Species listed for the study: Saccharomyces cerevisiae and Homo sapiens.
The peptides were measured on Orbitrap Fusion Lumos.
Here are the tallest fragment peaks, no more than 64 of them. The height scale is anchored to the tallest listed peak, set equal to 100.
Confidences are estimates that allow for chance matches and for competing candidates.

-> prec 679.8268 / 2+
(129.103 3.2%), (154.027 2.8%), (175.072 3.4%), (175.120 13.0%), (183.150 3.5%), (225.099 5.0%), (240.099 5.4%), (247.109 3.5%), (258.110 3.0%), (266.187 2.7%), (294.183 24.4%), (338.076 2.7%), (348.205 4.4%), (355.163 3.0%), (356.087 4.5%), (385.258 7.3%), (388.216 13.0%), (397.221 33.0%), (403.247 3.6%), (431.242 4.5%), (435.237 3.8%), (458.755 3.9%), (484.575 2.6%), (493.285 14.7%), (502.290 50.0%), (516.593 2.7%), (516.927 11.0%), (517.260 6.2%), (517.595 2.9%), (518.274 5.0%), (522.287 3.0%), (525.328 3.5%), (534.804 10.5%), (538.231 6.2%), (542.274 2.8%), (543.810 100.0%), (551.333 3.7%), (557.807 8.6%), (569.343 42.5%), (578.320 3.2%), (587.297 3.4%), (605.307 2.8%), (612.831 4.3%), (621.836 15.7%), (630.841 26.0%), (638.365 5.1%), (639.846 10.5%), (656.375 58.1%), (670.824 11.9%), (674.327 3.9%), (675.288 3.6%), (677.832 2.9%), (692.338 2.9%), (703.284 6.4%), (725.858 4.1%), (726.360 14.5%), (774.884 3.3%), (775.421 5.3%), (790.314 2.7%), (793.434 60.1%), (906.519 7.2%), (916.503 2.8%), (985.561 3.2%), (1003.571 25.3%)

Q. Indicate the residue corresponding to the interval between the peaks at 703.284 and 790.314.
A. For a gap of 87.030, the match is serine (S), with residue mass 87.032.

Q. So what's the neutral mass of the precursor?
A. The m/z less the proton mass (1.00728), all multiplied by 2, is 1357.639 Da.

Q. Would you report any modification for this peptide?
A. Reportable modification: yes; phosphorylation on T3.

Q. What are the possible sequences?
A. SST[+79.9663]PLHSPSPIR 98%

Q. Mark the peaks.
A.
175.072 b2
175.120 y1
225.099 internal-HS
258.110 b3-H3PO4
338.076 b3-H2O
348.205 internal-PLH
355.163 b4-H3PO4
356.087 b3
385.258 y3
388.216 y7-H2O++
397.221 y7++
435.237 internal-PLHS
493.285 y9-H2O++
502.290 y9++
543.810 y10-H3PO4++
551.333 y5-H2O
569.343 y5
605.307 b6-H3PO4
630.841 prec-H3PO4++
638.365 y6-H2O
656.375 y6
670.824 prec-H2O++
675.288 a6
692.338 b7-H3PO4
703.284 b6
775.421 y7-H2O
790.314 b7
793.434 y7
906.519 y8
985.561 y9-H2O
1003.571 y9